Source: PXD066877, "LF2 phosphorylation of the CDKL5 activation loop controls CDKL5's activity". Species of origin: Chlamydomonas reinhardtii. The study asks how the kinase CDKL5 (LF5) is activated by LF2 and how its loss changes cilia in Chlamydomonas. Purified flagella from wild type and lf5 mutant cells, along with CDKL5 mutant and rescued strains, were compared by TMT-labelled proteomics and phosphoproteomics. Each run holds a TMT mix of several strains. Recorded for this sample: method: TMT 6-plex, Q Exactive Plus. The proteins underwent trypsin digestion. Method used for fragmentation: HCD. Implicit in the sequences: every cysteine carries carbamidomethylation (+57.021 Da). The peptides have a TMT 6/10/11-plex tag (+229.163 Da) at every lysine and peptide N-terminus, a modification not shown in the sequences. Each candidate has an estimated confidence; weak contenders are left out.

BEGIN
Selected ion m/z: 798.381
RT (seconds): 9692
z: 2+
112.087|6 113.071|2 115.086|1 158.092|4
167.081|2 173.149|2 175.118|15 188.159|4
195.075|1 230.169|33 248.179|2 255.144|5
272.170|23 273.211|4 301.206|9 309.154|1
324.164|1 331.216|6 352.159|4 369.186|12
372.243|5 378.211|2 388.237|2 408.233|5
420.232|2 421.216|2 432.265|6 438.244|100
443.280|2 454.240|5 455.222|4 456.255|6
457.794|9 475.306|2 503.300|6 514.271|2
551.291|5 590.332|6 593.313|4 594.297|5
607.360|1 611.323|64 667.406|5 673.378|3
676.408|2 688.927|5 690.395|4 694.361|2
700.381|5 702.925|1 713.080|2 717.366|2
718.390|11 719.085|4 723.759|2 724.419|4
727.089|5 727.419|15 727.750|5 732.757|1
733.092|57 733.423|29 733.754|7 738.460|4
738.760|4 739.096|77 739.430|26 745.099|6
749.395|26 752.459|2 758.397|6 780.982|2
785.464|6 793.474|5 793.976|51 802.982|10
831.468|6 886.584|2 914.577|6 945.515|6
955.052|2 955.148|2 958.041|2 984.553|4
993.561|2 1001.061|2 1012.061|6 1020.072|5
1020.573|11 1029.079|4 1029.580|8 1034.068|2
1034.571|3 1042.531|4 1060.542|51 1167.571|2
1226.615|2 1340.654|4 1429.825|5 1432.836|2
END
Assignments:
y1 +R 175.12
y2 +P 272.17
b1 +T 331.22
b2 +T 432.27
b3 +A 503.30
b4 +S 590.33
b5 +Q 718.39
b6 +L 831.47
b7 +N 945.52
b8 +D 1060.54
y1-NH3 158.09
y2-NH3 255.14
y4-H3PO4 438.24
y11-H3PO4 1167.57
b5-H2O 700.38
b8-H2O 1042.53
b10-H3PO4 1226.62
a3 475.31
a5 690.40
prec-H3PO4^2 749.40
imm. R-NH3 112.09
cleaved tag 230.17
Leading candidate: TTASQLNDPS[+79.9663]PR
P(correct): 90%
Modified residues: phosphorylation on S10
Elemental formula: C60[13C]4H108N18[15N]O26P
Share of listed intensity explained: 36%
Cleavages seen: 10 of 11
Species: Chlamydomonas reinhardtii